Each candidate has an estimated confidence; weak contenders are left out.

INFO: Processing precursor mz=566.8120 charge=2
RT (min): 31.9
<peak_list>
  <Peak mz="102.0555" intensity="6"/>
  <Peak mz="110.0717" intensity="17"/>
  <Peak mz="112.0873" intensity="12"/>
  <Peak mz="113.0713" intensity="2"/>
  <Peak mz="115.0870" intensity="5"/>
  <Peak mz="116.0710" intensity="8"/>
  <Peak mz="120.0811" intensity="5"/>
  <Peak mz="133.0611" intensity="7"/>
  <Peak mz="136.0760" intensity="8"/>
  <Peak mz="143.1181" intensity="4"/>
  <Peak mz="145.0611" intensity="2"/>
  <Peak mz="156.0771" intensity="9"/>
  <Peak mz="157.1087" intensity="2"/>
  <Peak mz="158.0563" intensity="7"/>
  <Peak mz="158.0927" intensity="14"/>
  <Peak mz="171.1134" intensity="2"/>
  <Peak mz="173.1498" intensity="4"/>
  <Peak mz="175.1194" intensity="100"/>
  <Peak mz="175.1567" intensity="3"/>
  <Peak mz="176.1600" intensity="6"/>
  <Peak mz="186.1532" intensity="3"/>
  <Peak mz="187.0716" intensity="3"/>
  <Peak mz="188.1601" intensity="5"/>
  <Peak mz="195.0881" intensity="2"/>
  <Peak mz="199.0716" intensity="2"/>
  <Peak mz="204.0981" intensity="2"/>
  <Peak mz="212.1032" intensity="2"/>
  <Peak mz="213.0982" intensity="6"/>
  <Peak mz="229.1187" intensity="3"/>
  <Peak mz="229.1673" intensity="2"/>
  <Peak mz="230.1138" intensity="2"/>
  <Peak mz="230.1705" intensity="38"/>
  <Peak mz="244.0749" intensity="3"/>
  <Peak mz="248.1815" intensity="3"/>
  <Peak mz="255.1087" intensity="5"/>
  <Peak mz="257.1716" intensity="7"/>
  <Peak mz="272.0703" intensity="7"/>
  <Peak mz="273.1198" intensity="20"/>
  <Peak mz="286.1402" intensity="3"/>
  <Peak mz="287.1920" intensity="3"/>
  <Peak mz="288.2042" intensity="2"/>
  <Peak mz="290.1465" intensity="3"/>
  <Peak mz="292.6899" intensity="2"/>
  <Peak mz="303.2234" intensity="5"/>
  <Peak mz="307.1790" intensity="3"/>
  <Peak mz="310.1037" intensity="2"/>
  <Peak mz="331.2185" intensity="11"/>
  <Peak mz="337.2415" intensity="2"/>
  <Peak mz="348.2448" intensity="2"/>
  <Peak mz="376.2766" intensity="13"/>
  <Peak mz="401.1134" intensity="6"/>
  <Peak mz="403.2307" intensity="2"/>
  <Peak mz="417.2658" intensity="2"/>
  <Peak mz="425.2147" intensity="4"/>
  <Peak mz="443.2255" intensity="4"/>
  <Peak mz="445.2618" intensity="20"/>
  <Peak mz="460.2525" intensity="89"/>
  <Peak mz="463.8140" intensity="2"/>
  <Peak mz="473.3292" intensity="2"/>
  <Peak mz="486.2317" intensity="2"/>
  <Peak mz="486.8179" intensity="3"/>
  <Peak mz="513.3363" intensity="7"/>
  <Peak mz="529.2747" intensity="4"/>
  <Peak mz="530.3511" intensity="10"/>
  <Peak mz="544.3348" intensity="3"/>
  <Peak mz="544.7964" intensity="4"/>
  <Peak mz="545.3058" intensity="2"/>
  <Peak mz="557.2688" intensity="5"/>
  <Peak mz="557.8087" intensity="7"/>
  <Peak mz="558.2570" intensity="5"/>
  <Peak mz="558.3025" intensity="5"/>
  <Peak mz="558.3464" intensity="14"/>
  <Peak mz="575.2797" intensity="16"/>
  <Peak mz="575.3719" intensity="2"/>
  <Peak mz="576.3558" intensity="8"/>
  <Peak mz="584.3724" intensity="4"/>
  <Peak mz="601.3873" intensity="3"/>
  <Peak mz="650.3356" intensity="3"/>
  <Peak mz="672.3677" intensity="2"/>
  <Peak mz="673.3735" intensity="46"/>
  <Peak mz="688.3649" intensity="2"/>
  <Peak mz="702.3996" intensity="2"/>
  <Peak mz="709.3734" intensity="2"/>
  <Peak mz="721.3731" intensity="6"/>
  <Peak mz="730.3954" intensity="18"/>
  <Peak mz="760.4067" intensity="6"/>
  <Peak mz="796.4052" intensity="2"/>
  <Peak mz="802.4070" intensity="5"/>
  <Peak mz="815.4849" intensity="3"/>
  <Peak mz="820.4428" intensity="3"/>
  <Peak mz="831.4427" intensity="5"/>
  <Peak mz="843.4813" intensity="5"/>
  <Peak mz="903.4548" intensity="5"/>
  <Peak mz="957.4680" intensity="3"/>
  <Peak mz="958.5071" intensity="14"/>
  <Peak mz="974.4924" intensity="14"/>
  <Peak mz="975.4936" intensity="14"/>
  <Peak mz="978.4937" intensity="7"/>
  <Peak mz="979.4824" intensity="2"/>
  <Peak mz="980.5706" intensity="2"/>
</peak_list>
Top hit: [TMT6plex]-TNLN[Deamidated]GIDR
How sure: 99%
Close rivals: none close
Molecular formula: C44[13C]4H82N13[15N]O17; Monoisotopic mass: 1131.6087 Da; Matched intensity: 62%; Bond coverage: 7 of 7; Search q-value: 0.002; Organism: Oreochromis niloticus; Residues the ladder does not order: none
Fragment assignments: 175.1194 is y(1) +R; 290.1465 is y(2) +D; 403.2307 is y(3) +I; 460.2525 is y(4) +G; 575.2797 is y(5) +N[Deamidated]; 688.3649 is y(6) +L; 802.4070 is y(7) +N; 331.2185 is b(1) +[TMT6plex]-T; 445.2618 is b(2) +N; 558.3464 is b(3) +L; 673.3735 is b(4) +N[Deamidated]; 730.3954 is b(5) +G; 843.4813 is b(6) +I; 958.5071 is b(7) +D; 157.1087 is y(1)-H2O; 158.0927 is y(1)-NH3; 273.1198 is y(2)-NH3; 443.2255 is y(4)-NH3; 557.2688 is y(5)-H2O; 558.2570 is y(5)-NH3; 303.2234 is a(1); 417.2658 is a(2); 530.3511 is a(3); 702.3996 is a(5); 815.4849 is a(6); 557.8087 is parent-H2O²⁺; 558.3025 is parent-NH3²⁺; 143.1181 is int(GI-CO); 171.1134 is int(GI); 229.1187 is int(LN[Deamidated]); 286.1402 is int(LN[Deamidated]G); 112.0873 is immonium R-NH3; 230.1705 is whole tag

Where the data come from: Source species: Oreochromis niloticus niloticus. Recorded for this sample: fraction: 5. For digestion, trypsin was used. Instrument and fragmentation method: Q Exactive, HCD.